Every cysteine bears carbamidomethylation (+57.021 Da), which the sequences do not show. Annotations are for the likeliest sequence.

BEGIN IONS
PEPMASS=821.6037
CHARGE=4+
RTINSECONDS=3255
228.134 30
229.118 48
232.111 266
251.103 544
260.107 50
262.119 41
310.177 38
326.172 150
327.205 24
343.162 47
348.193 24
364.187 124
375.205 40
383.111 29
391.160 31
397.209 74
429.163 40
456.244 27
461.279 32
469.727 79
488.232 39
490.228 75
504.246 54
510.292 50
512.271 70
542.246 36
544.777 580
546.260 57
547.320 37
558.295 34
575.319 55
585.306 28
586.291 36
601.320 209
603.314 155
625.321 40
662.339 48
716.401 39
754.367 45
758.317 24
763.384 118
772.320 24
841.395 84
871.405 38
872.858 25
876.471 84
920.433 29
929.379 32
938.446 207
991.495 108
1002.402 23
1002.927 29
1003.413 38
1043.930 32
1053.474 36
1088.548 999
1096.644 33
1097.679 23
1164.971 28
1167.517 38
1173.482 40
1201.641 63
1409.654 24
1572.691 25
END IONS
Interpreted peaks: 310.177 is y2+ +YK, 397.209 is y3+ +S, 510.292 is y4+ +I, 625.321 is y5+ +D, 754.367 is y6+ +E, 841.395 is y7+ +S, 938.446 is y8+ +P, 469.727 is y8++, 1053.474 is y9+ +D, 1167.517 is y10+ +N, 1409.654 is y12+ +EL, 260.107 is b2+ +CV, 1002.402 is b16++, 1173.482 is b19++ +LND, 920.433 is y8-H2O+, 1164.971 is b19-NH3++, 232.111 is a2+, 343.162 is int. LND, 364.187 is int. ISY, 429.163 is int. DPSE, 542.246 is int. PSEDI
Best hit: CVDDAHTFQQEGWHYELNDPSEDISYK
Conf.: confident
PTMs: only the fixed ones
Formula: C143H199N37O51S
Mass error: +0.6 ppm
Explained intensity: 25%
Cleavages seen: 12 of 26
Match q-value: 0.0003

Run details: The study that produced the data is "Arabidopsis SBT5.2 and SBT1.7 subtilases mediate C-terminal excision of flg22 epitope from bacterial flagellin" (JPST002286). Experimental condition: organism: Arabidopsis thaliana; strain: Columbia; material: leaf apoplastic fluid; genotype: wild type; extract: Lys-C/trypsin digest. Digestion enzyme: trypsin. Instrument = Q Exactive; fragmentation = HCD.